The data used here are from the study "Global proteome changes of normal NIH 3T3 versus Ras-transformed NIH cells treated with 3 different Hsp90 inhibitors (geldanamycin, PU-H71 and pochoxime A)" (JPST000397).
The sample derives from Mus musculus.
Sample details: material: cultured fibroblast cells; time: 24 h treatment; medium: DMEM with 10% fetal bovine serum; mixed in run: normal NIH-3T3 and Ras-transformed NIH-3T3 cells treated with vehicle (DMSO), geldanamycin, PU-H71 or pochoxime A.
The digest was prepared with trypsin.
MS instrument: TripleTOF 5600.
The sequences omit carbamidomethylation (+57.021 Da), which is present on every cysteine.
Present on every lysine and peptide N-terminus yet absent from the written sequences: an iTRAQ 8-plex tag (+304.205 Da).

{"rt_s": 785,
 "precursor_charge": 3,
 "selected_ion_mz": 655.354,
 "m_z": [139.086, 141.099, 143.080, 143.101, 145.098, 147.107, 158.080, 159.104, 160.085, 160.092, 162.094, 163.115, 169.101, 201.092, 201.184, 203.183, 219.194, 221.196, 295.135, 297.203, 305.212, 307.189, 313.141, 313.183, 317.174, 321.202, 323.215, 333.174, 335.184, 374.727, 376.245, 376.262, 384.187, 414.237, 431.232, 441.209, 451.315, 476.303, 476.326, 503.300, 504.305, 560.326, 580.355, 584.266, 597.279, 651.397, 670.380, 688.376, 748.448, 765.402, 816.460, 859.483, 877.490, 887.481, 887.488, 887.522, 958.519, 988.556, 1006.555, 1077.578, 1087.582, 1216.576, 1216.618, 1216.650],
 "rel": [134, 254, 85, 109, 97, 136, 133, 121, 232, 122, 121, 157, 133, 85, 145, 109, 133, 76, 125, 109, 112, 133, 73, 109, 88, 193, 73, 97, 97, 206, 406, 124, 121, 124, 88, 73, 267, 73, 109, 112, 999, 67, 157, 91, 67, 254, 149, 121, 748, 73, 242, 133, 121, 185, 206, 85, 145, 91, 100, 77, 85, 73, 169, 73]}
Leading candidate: AQPSQAAEEPAEK
Est. probability: 0.99
Next best: -
Elemental formula: C70[13C]14H138N22[15N]2O29
Share of listed intensity explained: 50%
Cleavages seen: 10 of 12
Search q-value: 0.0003
Source protein: Proteasome subunit alpha type-1 (Psma1, Q9R1P4)
Residues: 244-256
Precursor neutral mass: 1963.040 Da
Residues whose order the peaks leave open: P3-Q5
What each peak is: 143.080 -> AA internal | 305.212 -> intact tag | 374.727 -> y4++ | 376.245 -> b1 | 384.187 -> PSQA internal | 441.209 -> QPSQ internal | 451.315 -> y1 | 504.305 -> b2 | 580.355 -> y2 | 584.266 -> PSQAAE internal | 651.397 -> y3 | 670.380 -> b4-H2O | 748.448 -> y4 | 816.460 -> b5 | 859.483 -> y5-H2O | 877.490 -> y5 | 887.488 -> b6 | 958.519 -> b7 | 1006.555 -> y6 | 1077.578 -> y7 | 1087.582 -> b8 | 1216.618 -> b9